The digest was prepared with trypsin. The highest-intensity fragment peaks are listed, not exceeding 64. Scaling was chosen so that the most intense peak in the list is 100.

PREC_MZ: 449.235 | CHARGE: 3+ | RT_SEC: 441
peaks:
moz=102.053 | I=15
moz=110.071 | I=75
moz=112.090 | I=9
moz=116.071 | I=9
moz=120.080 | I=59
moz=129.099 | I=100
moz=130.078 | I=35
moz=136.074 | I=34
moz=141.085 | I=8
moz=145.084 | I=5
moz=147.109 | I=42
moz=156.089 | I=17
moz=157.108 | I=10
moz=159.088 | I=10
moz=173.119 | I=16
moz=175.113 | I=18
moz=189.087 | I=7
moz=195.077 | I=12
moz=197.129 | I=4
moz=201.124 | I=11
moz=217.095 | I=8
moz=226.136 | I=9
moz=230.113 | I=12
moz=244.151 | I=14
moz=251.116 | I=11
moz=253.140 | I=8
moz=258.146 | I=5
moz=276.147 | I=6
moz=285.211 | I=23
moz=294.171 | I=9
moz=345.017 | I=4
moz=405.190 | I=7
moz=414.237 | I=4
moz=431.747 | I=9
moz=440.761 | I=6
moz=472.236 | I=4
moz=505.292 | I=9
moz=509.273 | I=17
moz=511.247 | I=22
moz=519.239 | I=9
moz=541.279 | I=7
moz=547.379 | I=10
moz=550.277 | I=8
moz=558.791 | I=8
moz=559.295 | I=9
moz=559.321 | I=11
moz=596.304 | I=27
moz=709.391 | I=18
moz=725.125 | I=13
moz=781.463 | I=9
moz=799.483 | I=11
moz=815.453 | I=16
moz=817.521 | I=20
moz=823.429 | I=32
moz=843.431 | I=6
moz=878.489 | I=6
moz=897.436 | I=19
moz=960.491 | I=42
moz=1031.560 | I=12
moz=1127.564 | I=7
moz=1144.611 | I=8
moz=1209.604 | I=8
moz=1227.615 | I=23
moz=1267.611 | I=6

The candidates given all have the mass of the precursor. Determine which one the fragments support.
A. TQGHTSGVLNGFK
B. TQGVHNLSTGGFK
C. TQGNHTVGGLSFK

Final answer: B, TQGVHNLSTGGFK. For the b and y ions, the match counts are 2 for A, 7 for B and 2 for C.

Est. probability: 99%
Explained peaks:
110.071 Imm-H
120.080 Imm-F
960.491 y_9
823.429 y_8
596.304 y_6
1227.615 y_12-NH3
709.391 y_7
509.273 y_5
230.113 b_2
559.295 y_11 2+ 13C
558.791 y_11 2+
550.277 y_11-NH3 2+
472.236 y_9-NH3 2+